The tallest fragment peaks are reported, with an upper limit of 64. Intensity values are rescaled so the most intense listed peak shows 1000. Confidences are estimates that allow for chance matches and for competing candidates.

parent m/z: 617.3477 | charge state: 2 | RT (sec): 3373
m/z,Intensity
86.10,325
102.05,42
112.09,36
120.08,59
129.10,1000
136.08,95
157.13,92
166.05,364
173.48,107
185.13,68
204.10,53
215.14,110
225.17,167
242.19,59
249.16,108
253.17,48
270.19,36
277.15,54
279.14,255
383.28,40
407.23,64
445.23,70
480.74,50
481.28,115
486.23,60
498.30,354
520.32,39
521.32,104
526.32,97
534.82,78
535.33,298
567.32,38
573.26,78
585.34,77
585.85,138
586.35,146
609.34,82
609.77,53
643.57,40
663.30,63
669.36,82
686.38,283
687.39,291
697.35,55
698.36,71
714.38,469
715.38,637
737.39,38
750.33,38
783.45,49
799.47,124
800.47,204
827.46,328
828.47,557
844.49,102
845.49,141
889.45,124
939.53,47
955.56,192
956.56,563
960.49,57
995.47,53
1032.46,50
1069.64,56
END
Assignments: {"86.10": "imm. L/I", "102.05": "imm. E", "112.09": "imm. R-NH3", "166.05": "y1", "215.14": "y2-CH4SO", "253.17": "b2-NH3", "270.19": "b2", "279.14": "y2", "383.28": "b3", "407.23": "y3", "481.28": "b4-NH3", "498.30": "b4", "520.32": "y4", "534.82": "b9++", "567.32": "b5-H2O", "585.34": "b5", "686.38": "a6", "697.35": "b6-NH3", "714.38": "b6", "799.47": "a7", "827.46": "b7", "955.56": "b8"}
Peptide matches: {"RLLDSEIKIM[+15.9949]": "99%"}
Modifications: oxidation on M10 | Elemental formula: C53H96N14O17S | Calculated mass: 1232.6799 Da | Precursor error: +0.8 ppm | Intensity explained: 36% | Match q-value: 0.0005 | Source protein: 26S proteasome regulatory subunit 6A (PSMC3, P17980) | Protein positions: 46-55 | Species: Homo sapiens | Neutral mass: 1232.681 Da | Residues the ladder does not order: R1-L2

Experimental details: The sample was obtained from Homo sapiens. Recorded for this sample: run type: fraction series; strain: SK-N-MC expressing HLA-A*02:01; material: cells; health: Ewing sarcoma; treatment: interferon gamma; dose: 100 IU/mL; time: 24 h; extract: HLA class I peptides (bb7.2 immunoprecipitation); fraction: 4. There was no protease digestion in this experiment. Instrument: Orbitrap Fusion; fragmentation: HCD.